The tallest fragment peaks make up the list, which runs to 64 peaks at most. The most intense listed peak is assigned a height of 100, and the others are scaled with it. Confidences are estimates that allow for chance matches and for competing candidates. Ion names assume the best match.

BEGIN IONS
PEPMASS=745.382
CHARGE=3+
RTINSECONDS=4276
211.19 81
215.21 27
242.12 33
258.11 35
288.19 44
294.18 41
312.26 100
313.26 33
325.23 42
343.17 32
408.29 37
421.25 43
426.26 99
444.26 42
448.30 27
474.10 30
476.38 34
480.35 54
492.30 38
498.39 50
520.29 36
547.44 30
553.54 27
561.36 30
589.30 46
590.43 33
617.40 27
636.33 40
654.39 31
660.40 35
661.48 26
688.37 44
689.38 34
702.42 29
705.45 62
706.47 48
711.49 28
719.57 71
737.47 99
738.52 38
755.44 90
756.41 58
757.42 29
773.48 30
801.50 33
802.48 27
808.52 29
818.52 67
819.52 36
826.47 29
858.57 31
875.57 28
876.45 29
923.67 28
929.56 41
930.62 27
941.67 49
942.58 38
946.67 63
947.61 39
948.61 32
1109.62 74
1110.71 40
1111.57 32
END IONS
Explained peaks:
288.19  y3 +TPA
498.39  y5 +PL
941.67  y10
258.11  b3 +AGE
421.25  b4 +Y
520.29  b5 +V
705.45  b7 +NA
875.57  b9 +IG
474.10  b10^2 +A
1109.62  b11 +Y
826.47  y9-18
923.67  y10-18
617.40  b6-17
818.52  b8 or b17^2
942.58  y10+i
1110.71  b11+i
ID: AGEYVNAIGAYLAPSGTTPLTPA
Probability: 99%
Alternatives: n/a
PTMs: none | Formula: C101H156N24O33 | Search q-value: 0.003 | Neutral mass: 2233.124 Da | Residues the ladder does not order: A1-E3, N6-A7, I8-G9, L12-A13, P14-T18, P19-L20, T21-A23

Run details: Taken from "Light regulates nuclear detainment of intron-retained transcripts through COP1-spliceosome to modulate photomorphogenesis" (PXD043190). The specimen is from Arabidopsis thaliana. Conditions of this sample: genotype: DCS4 overexpression (Flag tag); treatment: immunoprecipitation bait DCS4 (Flag tag). The proteins had been digested by trypsin. These are HCD spectra acquired on Orbitrap Fusion. Fragment m/z values are accurate only to about 0.5.